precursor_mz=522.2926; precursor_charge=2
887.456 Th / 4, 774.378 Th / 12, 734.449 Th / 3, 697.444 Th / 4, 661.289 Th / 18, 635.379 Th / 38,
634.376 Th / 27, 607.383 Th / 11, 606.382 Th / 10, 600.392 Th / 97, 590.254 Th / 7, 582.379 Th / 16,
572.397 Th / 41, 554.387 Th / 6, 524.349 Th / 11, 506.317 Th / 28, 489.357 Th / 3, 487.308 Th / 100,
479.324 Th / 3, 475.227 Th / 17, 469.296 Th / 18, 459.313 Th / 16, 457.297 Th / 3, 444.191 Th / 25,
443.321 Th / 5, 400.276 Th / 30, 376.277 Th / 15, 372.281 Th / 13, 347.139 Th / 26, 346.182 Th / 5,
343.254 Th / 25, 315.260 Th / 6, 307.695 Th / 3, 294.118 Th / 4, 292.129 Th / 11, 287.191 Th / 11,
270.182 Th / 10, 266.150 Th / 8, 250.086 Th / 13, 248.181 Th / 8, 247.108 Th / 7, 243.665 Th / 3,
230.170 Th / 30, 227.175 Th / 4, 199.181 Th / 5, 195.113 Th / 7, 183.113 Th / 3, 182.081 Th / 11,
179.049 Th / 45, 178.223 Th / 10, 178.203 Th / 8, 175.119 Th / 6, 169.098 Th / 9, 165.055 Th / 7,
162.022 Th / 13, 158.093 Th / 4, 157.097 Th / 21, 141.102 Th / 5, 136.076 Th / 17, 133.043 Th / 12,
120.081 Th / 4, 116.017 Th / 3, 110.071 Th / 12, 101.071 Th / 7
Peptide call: [+229.1629]-GLSLPPAC[+57.0215] (prob. 99%)
PTMs: a TMT 6/10/11-plex tag on the N-terminus and carbamidomethylation on C8
Precursor mass error: +2.1 ppm
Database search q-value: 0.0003
Specificity: one end was not made by the enzyme
Order not fixed by the main ion series: none
Fragment annotation:
- imm C(cam), 133.043
- internal PA-CO, 141.102
- internal PA, 169.098
- y1, 179.049
- internal PP, 195.113
- cleaved tag, 230.170
- y2, 250.086
- internal PPA, 266.150
- b1, 287.191
- y3, 347.139
- a2, 372.281
- b2, 400.276
- y4, 444.191
- a3, 459.313
- b3-H2O, 469.296
- b3, 487.308
- a4, 572.397
- b4-H2O, 582.379
- b4, 600.392
- b5, 697.444

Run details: Species of origin: Mus musculus. The study asks what unique and redundant roles obscurin and its homolog Obsl1 play in skeletal muscle, using obscurin knockout, muscle-specific Obsl1 knockout and double knockout mice. Tibialis anterior and soleus muscle proteomes were compared between control and knockout genotypes using isobaric labelling with all genotypes multiplexed in one set per muscle. Protease used: trypsin. Mass spectrometer: LTQ Orbitrap Elite. Fragmentation method: HCD.